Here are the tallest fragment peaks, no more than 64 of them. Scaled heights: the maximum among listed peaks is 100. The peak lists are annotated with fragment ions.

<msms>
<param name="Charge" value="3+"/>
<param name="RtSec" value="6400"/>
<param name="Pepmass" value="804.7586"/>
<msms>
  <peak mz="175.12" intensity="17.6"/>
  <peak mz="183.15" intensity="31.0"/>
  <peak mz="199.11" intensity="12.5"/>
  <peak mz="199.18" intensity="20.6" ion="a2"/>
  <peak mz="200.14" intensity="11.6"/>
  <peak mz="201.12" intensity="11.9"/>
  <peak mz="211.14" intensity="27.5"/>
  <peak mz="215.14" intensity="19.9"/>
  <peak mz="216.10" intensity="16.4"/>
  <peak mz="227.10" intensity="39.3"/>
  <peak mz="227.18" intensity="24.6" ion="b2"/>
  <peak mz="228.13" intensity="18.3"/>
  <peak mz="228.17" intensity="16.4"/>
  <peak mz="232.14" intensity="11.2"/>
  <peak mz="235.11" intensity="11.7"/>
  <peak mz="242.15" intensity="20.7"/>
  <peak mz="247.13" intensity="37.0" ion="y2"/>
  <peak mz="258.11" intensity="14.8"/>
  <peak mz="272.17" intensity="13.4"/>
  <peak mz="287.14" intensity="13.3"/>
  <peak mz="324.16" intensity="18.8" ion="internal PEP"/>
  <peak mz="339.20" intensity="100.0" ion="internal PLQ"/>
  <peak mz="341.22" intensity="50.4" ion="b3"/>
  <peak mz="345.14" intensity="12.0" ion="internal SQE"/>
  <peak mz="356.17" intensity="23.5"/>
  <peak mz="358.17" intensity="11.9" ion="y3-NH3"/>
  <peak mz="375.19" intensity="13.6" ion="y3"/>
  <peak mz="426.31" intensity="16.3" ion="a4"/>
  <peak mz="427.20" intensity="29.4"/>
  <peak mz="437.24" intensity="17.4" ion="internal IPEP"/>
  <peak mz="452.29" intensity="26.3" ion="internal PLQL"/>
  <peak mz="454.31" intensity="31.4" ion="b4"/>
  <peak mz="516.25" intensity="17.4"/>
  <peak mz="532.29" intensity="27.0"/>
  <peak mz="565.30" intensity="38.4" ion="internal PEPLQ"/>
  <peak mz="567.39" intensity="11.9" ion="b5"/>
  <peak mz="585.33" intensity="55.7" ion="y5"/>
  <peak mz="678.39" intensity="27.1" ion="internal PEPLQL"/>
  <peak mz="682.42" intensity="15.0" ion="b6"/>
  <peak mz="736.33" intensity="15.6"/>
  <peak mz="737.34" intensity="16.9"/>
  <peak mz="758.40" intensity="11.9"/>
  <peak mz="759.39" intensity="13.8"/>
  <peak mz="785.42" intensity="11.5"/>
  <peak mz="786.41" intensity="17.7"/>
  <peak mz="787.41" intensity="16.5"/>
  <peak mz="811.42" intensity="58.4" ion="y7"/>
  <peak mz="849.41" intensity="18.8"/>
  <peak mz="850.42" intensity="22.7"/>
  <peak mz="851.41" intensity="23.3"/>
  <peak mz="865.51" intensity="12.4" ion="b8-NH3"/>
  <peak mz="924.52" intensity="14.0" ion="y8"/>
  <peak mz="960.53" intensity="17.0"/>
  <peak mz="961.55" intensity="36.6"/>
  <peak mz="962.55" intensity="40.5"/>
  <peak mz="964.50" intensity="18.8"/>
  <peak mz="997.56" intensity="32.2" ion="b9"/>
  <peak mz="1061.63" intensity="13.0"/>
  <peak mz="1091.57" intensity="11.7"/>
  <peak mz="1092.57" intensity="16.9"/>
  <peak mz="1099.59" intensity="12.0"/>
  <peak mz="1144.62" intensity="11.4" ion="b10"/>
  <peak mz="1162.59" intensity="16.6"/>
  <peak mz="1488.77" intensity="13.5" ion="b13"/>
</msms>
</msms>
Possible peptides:
1. ILNILDSIDFSQEIPEPLQLD - 0.99
PTMs: none
Formula: C109H174N24O37
Intensity explained: 47%
Backbone bonds with an ion: 12 of 20
Specificity: one end was not made by the enzyme
Residues whose order the peaks leave open: S7-D9, S11-E13, P15-E16, P17-L18, L20-D21

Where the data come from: Species sampled: Homo sapiens. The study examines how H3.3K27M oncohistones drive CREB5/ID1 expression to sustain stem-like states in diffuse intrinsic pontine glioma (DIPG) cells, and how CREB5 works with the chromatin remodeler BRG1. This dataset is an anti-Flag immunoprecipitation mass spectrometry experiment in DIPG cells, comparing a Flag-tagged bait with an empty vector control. Recorded for this sample: material: cells; extract: anti-Flag immunoprecipitation. The sample was digested using trypsin. For these measurements the instrument was Q Exactive HF and fragmentation was done by HCD.